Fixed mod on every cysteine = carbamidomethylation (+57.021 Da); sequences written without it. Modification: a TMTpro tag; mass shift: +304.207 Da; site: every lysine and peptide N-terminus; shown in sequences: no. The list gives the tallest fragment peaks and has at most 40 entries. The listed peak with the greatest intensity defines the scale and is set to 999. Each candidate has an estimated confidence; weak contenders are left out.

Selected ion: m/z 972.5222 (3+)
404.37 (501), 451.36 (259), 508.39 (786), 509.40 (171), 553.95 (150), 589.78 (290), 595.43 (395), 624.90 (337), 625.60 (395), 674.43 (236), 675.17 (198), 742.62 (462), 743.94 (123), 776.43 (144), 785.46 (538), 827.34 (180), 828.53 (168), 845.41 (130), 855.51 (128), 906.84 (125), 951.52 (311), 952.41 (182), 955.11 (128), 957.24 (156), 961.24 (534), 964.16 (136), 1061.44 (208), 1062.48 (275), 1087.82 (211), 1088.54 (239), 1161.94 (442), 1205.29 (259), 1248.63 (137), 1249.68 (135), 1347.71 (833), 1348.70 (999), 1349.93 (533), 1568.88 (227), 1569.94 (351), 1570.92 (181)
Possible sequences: {"VPM(+15.99)GSGQEAAVPVTWTEIFSGK": "90%"}
Elemental formula: C119[13C]14H209N27[15N]4O39S
Theoretical neutral mass: 2914.5396 Da
Matched intensity: 49%
Backbone bonds with an ion: 10 of 21
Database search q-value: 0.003
From protein: Tyrosine-protein phosphatase non-receptor type 23 (PTPN23, Q9H3S7)
Residues: 82-103
Neutral mass: 2914.545 Da
Residues the ladder does not order: P2-S5, G6-E8, P12-E17
Fragment assignments: 404.37 -> b1 | 451.36 -> y1 | 508.39 -> y2 | 509.40 -> y2 M+1 | 553.95 -> b8(2+) | 595.43 -> y3 | 624.90 -> b10(2+) | 674.43 -> b11(2+) | 742.62 -> y4 | 855.51 -> y5 | 961.24 -> y15-H2O(2+) | 1062.48 -> y17(2+) | 1087.82 -> b18(2+) | 1088.54 -> b8-H2O | 1248.63 -> b10 | 1249.68 -> b10 M+1 | 1347.71 -> b11 | 1568.88 -> y11

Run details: This one is from Homo sapiens. Sample details: material: cultured cells; health: pancreatic ductal adenocarcinoma (KRAS mutant); extract: total peptides (global proteome); multiplexed conditions: SCH772984 1 uM vs vehicle (DMSO), 1 h and 24 h; fraction: 16. The proteins were cleaved with trypsin. Setup: Orbitrap Fusion Lumos, CID. The fragment scans are low resolution (about ±0.5 m/z).